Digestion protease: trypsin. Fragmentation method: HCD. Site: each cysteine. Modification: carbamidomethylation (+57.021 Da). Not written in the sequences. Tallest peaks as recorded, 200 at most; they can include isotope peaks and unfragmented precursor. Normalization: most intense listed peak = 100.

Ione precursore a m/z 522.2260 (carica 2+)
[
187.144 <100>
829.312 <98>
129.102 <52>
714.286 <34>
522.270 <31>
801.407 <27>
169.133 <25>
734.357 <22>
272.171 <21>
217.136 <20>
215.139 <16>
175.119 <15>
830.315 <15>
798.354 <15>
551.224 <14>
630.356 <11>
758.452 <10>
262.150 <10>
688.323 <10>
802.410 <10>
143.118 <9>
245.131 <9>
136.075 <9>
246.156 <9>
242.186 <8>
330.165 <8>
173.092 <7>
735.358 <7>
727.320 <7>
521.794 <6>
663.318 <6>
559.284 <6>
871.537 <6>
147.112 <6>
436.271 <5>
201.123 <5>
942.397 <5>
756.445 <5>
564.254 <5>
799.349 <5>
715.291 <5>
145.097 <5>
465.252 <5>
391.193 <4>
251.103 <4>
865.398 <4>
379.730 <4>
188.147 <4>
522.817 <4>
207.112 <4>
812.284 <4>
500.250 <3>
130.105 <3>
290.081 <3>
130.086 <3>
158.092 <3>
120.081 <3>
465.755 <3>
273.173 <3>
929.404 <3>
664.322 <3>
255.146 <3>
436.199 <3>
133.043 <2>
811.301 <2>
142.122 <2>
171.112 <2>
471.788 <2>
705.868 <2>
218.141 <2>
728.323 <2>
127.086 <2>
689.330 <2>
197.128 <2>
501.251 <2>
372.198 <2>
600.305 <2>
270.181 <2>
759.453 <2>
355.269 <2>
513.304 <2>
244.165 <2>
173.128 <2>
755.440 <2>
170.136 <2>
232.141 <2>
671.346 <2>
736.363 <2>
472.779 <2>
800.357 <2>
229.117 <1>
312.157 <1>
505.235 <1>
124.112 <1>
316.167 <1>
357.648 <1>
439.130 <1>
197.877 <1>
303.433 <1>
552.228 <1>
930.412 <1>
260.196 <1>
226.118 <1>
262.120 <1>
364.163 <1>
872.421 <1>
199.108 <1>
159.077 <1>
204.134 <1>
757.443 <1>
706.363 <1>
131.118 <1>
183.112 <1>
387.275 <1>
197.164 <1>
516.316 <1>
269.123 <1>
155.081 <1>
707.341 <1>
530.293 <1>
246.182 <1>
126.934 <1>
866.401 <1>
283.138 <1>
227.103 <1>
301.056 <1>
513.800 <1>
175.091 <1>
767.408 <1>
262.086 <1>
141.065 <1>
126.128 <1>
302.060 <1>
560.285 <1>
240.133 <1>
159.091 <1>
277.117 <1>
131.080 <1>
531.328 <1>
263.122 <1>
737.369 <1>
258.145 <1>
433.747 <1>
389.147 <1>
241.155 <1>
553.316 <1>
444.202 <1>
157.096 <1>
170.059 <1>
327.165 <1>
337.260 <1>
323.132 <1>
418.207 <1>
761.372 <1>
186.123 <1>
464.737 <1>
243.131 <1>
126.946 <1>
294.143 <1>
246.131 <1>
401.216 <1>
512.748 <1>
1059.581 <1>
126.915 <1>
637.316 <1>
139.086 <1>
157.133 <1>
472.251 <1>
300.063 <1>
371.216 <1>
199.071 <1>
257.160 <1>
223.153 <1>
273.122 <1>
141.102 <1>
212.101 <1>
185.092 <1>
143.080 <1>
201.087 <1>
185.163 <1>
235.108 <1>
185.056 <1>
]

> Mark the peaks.
| m/z | ion |
|---|---|
| 133.043 | imm C(cam) |
| 136.075 | imm Y |
| 158.092 | y1-NH3 |
| 175.119 | y1 |
| 187.144 | a2 |
| 188.147 | a2 iso1 |
| 197.128 | b2-H2O |
| 201.123 | int(LD-CO) |
| 215.139 | b2 |
| 229.117 | int(LD) |
| 262.086 | int(CE-CO) |
| 262.150 | y2 |
| 290.081 | int(CE) |
| 312.157 | b3-H2O |
| 330.165 | b3 |
| 357.648 | y5^2+ |
| 391.193 | y3 |
| 439.130 | int(DYC) |
| 551.224 | y4 |
| 552.228 | y4 iso1 |
| 714.286 | y5 |
| 715.291 | y5 iso1 |
| 811.301 | y6-H2O |
| 812.284 | y6-NH3 |
| 829.312 | y6 |
| 830.315 | y6 iso1 |
| 942.397 | y7 |

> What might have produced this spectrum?
TLDYCESR
Chance of being right: 99%
Next best: none

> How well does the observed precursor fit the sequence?
With a calculated m/z of 522.2268, the error comes to -1.4 ppm.

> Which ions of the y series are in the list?
y1, y2, y3, y4, y5, y6 and y7.

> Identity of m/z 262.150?
m/z 262.150 is due to y2, that is, the last 2 residues (SR), charge 1+.

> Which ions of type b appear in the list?
b2 and b3.